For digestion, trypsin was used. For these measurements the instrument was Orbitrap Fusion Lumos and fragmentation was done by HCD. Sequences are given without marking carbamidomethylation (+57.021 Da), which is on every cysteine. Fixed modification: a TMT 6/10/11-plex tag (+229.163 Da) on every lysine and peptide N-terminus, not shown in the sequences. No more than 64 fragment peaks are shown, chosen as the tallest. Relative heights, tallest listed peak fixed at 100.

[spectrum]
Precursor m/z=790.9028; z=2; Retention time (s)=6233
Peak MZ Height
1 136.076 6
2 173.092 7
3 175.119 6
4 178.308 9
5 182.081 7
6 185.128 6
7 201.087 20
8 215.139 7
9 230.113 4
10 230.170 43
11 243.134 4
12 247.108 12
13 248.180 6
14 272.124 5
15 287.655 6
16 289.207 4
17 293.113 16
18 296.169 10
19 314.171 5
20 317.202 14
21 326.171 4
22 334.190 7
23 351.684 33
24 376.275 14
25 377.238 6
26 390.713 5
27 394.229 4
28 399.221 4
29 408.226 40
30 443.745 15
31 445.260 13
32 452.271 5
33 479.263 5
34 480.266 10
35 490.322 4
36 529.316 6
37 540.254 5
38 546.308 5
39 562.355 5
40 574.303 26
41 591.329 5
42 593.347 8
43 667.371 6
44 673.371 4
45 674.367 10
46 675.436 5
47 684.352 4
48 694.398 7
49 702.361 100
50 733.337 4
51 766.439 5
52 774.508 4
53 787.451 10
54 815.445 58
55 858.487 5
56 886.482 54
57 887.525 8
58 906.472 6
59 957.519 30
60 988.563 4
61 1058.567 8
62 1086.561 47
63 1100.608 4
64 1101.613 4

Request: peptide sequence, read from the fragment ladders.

A precursor at m/z 790.9028 with charge 2+ means a neutral mass of 1579.791 Da.

b ions: N-terminus first, starting mass one proton (1.007):
b1 317.202: +316.195 = S with the terminal +229.16
b2 445.260: +128.058 = Q
b3 574.303: +129.043 = E
b4 702.361: +128.058 = Q
b5 815.445: +113.084 = L/I
b6 886.482: +71.037 = A
b7 957.519: +71.037 = A
b8 1086.561: +129.042 = E
Final b -> MH+ less water: 476.23 = a gap that this step does not resolve

The steps fix SQEQLAAE{476.23}, where a mass stands for residues that they leave open. Any L could be I.

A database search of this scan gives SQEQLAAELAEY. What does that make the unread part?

- LAEY: calculated 476.227, observed 476.23
The whole peptide comes to 1579.793 Da, against 1579.791 measured.

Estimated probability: 0.99
Fragment assignments: 136.08 is immonium Y; 173.09 is internal AE-CO; 182.08 is y1; 185.13 is internal LA; 201.09 is internal AE; 215.14 is internal EL-CO; 230.17 is whole tag; 243.13 is internal EL; 272.12 is internal AAE; 289.21 is a1; 293.11 is y2-H2O; 314.17 is internal AEL; 317.20 is b1; 445.26 is b2; 546.31 is a3; 574.30 is b3; 674.37 is a4; 684.35 is b4-H2O; 702.36 is b4; 787.45 is a5; 815.45 is b5; 858.49 is a6; 886.48 is b6; 957.52 is b7; 1058.57 is a8; 1086.56 is b8